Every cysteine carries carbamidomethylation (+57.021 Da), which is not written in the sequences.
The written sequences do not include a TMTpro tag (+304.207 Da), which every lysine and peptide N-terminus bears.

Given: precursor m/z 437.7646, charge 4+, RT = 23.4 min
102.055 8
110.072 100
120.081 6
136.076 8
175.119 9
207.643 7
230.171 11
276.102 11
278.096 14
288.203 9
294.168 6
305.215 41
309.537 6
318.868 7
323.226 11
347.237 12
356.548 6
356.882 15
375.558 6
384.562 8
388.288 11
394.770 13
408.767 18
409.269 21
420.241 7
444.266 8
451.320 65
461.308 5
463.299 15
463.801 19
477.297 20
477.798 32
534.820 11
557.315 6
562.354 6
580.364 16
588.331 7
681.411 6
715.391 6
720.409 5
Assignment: REILHNTEK
Conf.: almost certain, 99%
Other possibilities: n/a
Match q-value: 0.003; Protein: Leucine-rich repeat flightless-interacting protein 1 (LRRFIP1, Q32MZ4); Protein positions: 315-323
Fragment annotation:
102.055 8 Imm-E
110.072 100 Imm-H
120.081 6 none
136.076 8 none
175.119 9 none
207.643 7 none
230.171 11 none
276.102 11 none
278.096 14 none
288.203 9 none
294.168 6 none
305.215 41 tag ion
309.537 6 none
318.868 7 none
323.226 11 none
347.237 12 none
356.548 6 b6+++
356.882 15 none
375.558 6 none
384.562 8 none
388.288 11 none
394.770 13 none
408.767 18 b4++
409.269 21 none
420.241 7 none
444.266 8 none
451.320 65 y1
461.308 5 none
463.299 15 none
463.801 19 none
477.297 20 b5++
477.798 32 none
534.820 11 none
557.315 6 none
562.354 6 y2-H2O
580.364 16 y2
588.331 7 none
681.411 6 y3
715.391 6 none
720.409 5 none

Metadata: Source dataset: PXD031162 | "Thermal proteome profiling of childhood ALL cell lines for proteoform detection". Origin (species): Homo sapiens. Sample details: material: cells; health: childhood B cell precursor acute lymphoblastic leukemia; extract: soluble protein after heat treatment; fraction: 55. The protease used was trypsin. Run on Q Exactive HF, fragmented with HCD.